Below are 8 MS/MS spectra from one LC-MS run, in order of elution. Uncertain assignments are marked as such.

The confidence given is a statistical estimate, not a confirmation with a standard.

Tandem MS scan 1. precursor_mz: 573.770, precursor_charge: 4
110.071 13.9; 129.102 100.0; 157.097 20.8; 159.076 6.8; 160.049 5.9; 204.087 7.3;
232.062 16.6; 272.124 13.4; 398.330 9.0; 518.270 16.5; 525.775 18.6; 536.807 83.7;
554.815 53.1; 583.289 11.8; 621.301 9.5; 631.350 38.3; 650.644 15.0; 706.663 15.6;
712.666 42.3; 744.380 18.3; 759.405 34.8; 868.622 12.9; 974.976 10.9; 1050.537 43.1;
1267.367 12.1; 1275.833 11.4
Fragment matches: [(518.270, "y(5)"), (631.350, "y(6) +L"), (759.405, "y(7) +Q"), (1050.537, "y(10) +PGH"), (525.775, "y(10) 2+"), (583.289, "y(17) 3+"), (650.644, "y(19) 3+ +SD"), (712.666, "y(21) 3+ +DA"), (157.097, "b(2) +GV"), (272.124, "b(3) +D"), (706.663, "b(22) 3+"), (129.102, "a(2)"), (159.076, "int(AS)"), (110.071, "immonium H")]
Candidates, best first:
- GVDASDSTAHTAQ(+0.98)PGHQLGNTAR (prob. 60%)
- GVDASDSTAHTAQPGHQLGNTAR selected as M+1 (prob. 25%)
A deamidated peptide is hard to tell from a heavier isotope of the unmodified one.

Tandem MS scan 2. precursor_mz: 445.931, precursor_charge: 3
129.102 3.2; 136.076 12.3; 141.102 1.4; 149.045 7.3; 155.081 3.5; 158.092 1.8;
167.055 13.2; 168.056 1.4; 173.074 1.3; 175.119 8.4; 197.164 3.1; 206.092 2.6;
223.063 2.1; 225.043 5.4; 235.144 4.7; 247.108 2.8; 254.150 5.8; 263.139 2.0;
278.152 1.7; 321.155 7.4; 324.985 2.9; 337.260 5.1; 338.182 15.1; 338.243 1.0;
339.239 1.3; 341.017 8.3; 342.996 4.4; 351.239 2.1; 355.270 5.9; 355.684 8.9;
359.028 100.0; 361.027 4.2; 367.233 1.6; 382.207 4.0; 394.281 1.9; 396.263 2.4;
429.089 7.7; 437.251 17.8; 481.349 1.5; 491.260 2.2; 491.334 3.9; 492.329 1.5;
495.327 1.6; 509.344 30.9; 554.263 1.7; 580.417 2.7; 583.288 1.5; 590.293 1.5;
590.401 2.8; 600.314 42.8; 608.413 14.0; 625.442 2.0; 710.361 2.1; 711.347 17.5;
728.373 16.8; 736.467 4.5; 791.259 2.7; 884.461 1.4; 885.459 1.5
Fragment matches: [(175.119, "y(1) +R"), (338.182, "y(2) +Y"), (437.251, "y(3) +V"), (600.314, "y(4) +Y"), (728.373, "y(5) +Q"), (884.461, "y(7) +GV"), (491.260, "y(8) 2+ +P"), (355.270, "b(3) +KLL"), (509.344, "b(5) +PG"), (608.413, "b(6) +V"), (736.467, "b(7) +Q"), (158.092, "y(1)-NH3"), (321.155, "y(2)-NH3"), (583.288, "y(4)-NH3"), (711.347, "y(5)-NH3"), (337.260, "b(3)-H2O"), (338.243, "b(3)-NH3"), (491.334, "b(5)-H2O"), (590.401, "b(6)-H2O"), (481.349, "a(5)"), (580.417, "a(6)"), (155.081, "int(PG)"), (235.144, "int(YV-CO)"), (254.150, "int(PGV)"), (263.139, "int(YV)"), (367.233, "int(LPGV)"), (382.207, "int(PGVQ)"), (554.263, "int(QYVY)"), (136.076, "immonium Y"), (885.459, "y(7) M+1")]
Candidates, best first:
- KLLPGVQYVYR (prob. 99%)
Chemical formula: C64H102N16O15 | Theoretical neutral mass: 1334.7711 Da

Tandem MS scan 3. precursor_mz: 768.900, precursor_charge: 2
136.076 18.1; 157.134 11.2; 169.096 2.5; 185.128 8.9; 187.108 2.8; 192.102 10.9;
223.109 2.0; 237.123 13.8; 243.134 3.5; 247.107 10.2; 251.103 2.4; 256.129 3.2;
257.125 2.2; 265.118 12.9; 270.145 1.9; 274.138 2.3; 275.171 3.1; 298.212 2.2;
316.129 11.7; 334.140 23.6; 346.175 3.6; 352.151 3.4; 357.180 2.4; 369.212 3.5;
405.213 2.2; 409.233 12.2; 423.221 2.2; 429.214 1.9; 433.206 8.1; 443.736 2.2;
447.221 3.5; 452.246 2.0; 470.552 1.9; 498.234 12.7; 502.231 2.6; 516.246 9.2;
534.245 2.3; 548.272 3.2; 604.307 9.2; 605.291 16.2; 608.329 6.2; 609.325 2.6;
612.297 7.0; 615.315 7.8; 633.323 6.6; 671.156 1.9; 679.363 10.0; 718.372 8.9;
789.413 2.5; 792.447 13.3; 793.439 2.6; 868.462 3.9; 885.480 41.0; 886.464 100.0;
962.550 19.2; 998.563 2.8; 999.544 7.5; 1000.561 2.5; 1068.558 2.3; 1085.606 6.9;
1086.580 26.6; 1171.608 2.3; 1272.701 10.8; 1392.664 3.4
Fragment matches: [(275.171, "y(3) +AGK"), (447.221, "y(5) +GN(+0.98)"), (548.272, "y(6) +T"), (605.291, "y(7) +G"), (718.372, "y(8) +I"), (789.413, "y(9) +A"), (886.464, "y(10) +P"), (443.736, "y(10) 2+"), (999.544, "y(11) +L"), (1086.580, "y(12) +S"), (265.118, "b(2) +YT"), (352.151, "b(3) +S"), (187.108, "y(2)-NH3"), (868.462, "y(10)-H2O"), (247.107, "b(2)-H2O"), (334.140, "b(3)-H2O"), (433.206, "b(4)-H2O"), (633.323, "b(6)-H2O"), (237.123, "a(2)"), (157.134, "int(AI-CO)"), (169.096, "int(PA)"), (185.128, "int(AI)"), (256.129, "int(SVS-H2O)"), (274.138, "int(SVS)"), (369.212, "int(SLPA)"), (136.076, "immonium Y")]
Candidates, best first:
- YTSVSLPAIGTGN(+0.98)AGK (prob. 99%)
Chemical formula: C67H109N17O24 | Theoretical neutral mass: 1535.7831 Da

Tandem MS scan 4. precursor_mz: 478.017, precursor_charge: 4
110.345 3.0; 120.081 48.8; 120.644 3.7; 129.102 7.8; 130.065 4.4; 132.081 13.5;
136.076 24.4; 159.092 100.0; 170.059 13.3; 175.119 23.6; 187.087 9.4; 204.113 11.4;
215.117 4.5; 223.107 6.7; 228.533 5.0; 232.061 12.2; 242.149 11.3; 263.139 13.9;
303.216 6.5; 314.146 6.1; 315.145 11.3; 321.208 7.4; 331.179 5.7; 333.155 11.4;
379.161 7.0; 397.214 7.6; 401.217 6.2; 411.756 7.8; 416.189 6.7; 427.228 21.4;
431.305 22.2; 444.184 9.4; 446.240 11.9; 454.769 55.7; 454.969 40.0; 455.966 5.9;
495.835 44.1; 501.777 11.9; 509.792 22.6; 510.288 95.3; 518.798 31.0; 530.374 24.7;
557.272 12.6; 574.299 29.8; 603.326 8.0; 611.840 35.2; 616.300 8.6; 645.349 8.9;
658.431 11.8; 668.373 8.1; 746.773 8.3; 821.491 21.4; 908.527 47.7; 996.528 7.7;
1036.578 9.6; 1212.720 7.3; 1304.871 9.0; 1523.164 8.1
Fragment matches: [(175.119, "y(1) +R"), (303.216, "y(2) +K"), (431.305, "y(3) +K"), (530.374, "y(4) +V"), (658.431, "y(5) +Q"), (821.491, "y(6) +Y"), (908.527, "y(7) +S"), (454.769, "y(7) 2+"), (1036.578, "y(8) +Q"), (518.798, "y(8) 2+"), (611.840, "y(9) 2+ +W"), (668.373, "y(10) 2+ +L"), (242.149, "b(2) +IQ"), (427.228, "b(4) +NA"), (574.299, "b(5) +F"), (321.208, "y(5)-NH3 2+"), (509.792, "y(8)-H2O 2+"), (510.288, "y(8)-NH3 2+"), (603.326, "y(9)-NH3 2+"), (557.272, "b(5)-NH3"), (314.146, "int(QNA)"), (315.145, "int(WQ)"), (333.155, "int(NAF)"), (379.161, "int(QSY)"), (446.240, "int(NAFL)"), (120.081, "immonium F"), (136.076, "immonium Y"), (159.092, "immonium W")]
Candidates, best first:
- IQNAFLWQSYQVKKR (prob. 99%)
Chemical formula: C89H137N25O22 | Theoretical neutral mass: 1908.0370 Da

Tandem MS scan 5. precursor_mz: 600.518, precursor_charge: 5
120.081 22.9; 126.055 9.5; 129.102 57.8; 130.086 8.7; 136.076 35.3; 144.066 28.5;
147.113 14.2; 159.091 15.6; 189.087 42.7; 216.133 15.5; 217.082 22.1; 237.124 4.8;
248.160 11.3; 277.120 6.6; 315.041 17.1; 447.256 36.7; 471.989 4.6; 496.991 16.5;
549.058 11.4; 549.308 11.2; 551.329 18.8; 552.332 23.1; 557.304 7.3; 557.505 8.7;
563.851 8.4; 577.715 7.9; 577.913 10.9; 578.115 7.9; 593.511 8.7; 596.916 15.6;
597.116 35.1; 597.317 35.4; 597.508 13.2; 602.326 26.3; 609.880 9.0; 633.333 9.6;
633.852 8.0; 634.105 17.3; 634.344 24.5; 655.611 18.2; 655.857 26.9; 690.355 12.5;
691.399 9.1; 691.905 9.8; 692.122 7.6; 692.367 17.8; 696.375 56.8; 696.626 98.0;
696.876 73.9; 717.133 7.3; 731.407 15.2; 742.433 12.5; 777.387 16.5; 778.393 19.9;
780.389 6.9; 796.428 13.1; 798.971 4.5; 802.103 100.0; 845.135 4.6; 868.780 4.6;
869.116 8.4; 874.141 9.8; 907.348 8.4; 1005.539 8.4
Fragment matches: [(147.113, "y(1) +K"), (248.160, "y(2) +T"), (609.880, "y(11) 2+"), (731.407, "y(19) 3+"), (802.103, "y(21) 3+ +PD"), (557.304, "y(24) 5+ +YSK"), (217.082, "b(2) +DT"), (868.780, "b(23) 3+"), (129.102, "y(1)-H2O"), (130.086, "y(1)-NH3"), (189.087, "a(2)"), (596.916, "prec-H2O 5+"), (597.116, "prec-NH3 5+"), (120.081, "immonium F"), (136.076, "immonium Y"), (557.505, "y(24) 5+ M+1"), (597.317, "prec-NH3 5+ M+1"), (869.116, "b(23) 3+ M+1")]
Candidates, best first:
- DTYSKPDSNGRKHMYVVRVLTGVFTK (prob. 90%)
Chemical formula: C133H212N38O39S | Theoretical neutral mass: 2997.5495 Da

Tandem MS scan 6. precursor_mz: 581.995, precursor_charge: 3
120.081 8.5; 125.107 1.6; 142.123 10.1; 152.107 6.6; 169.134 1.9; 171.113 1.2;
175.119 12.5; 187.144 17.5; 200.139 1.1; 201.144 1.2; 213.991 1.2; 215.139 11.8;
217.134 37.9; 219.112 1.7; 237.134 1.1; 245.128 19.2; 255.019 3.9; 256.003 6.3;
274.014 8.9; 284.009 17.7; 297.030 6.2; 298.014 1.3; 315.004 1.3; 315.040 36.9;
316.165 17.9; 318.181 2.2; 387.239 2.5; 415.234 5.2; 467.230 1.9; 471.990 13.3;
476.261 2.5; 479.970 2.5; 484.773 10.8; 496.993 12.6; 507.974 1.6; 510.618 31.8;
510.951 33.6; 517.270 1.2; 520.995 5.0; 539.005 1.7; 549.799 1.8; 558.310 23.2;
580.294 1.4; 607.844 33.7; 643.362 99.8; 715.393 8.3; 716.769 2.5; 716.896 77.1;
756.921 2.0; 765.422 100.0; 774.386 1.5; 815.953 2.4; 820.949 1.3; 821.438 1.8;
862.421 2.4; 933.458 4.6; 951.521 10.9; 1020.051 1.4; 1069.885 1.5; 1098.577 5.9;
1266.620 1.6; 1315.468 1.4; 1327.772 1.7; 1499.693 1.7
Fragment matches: [(175.119, "y(1) +R"), (715.393, "y(6)"), (484.773, "y(8) 2+ +PR"), (558.310, "y(9) 2+ +F"), (607.844, "y(10) 2+ +V"), (643.362, "y(11) 2+ +A"), (716.896, "y(12) 2+ +F"), (765.422, "y(13) 2+ +P"), (510.618, "y(13) 3+"), (815.953, "y(14) 2+ +T"), (215.139, "b(2) +LT"), (415.234, "y(4)-NH3"), (951.521, "y(8)-NH3"), (476.261, "y(8)-NH3 2+"), (1098.577, "y(9)-NH3"), (549.799, "y(9)-NH3 2+"), (187.144, "a(2)"), (171.113, "int(AV)"), (217.134, "int(PF-CO)"), (219.112, "int(FA)"), (245.128, "int(PF)"), (316.165, "int(PFA)"), (318.181, "int(FAV)"), (120.081, "immonium F"), (510.951, "y(13) 3+ M+1")]
Candidates, best first:
- LTPFAVFPRPWSAVR (prob. 99%)
Chemical formula: C85H126N22O18 | Theoretical neutral mass: 1742.9620 Da

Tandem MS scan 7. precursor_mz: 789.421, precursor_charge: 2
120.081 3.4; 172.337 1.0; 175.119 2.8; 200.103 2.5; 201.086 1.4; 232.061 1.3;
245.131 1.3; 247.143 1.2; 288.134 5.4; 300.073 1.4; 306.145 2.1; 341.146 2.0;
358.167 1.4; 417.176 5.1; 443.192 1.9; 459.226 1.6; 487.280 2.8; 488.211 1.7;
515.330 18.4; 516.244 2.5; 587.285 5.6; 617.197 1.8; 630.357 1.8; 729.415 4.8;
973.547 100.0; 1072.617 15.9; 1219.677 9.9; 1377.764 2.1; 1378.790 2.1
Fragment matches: [(175.119, "y(1) +R"), (515.330, "y(5)"), (630.357, "y(6) +D"), (729.415, "y(7) +V"), (973.547, "y(9) +PF"), (487.280, "y(9) 2+"), (1072.617, "y(10) +V"), (1219.677, "y(11) +F"), (1377.764, "y(13) +GT"), (201.086, "b(2) +AQ(+0.98)"), (341.146, "b(4)-H2O"), (488.211, "b(5)-H2O"), (587.285, "b(6)-H2O"), (245.131, "int(PF)"), (247.143, "int(FV)"), (288.134, "int(GTF-H2O)"), (306.145, "int(GTF)"), (459.226, "int(PFVD)"), (516.244, "int(PFVDG)"), (120.081, "immonium F")]
Candidates, best first:
- AQ(+0.98)GTFVPFVDGGILR (prob. 99%)
Chemical formula: C73H112N18O21 | Theoretical neutral mass: 1576.8249 Da

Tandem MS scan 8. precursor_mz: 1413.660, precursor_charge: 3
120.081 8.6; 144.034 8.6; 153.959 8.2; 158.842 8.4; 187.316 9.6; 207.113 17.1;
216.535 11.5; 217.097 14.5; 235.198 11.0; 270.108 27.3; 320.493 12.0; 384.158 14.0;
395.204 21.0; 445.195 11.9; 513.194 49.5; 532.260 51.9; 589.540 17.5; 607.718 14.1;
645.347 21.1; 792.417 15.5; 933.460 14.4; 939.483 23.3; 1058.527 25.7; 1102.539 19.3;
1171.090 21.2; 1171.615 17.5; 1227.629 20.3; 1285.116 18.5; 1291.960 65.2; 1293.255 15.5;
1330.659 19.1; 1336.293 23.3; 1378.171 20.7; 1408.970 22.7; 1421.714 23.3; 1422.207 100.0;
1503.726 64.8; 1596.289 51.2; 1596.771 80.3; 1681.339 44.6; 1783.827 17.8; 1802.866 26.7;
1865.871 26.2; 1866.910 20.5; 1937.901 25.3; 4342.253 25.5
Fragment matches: [(395.204, "y(3) +YGR"), (532.260, "y(4) +H"), (645.347, "y(5) +L"), (792.417, "y(6) +F"), (939.483, "y(7) +F"), (1102.539, "y(8) +Y"), (1330.659, "y(10) +EV"), (933.460, "y(15) 2+"), (1058.527, "y(17) 2+ +HI"), (1171.090, "y(20) 2+ +GPA"), (1227.629, "y(21) 2+ +L"), (1378.171, "y(23) 2+ +WD"), (1421.714, "y(24) 2+ +S"), (1596.289, "y(26) 2+ +WY"), (1681.339, "y(28) 2+ +GL"), (1802.866, "y(30) 2+ +NE"), (217.097, "b(2)-H2O"), (445.195, "b(4)-H2O"), (207.113, "a(2)"), (270.108, "int(PGD)"), (513.194, "int(PGDNE)"), (120.081, "immonium F")]
Candidates, best first:
- FSMPGDNEGLWYSWDLGPAHIISFSTEVYFFLHYGR (prob. 90%)
Chemical formula: C202H272N46O54S | Theoretical neutral mass: 4237.9673 Da

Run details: Source species: Homo sapiens. Protease: trypsin. Fragmentation: HCD.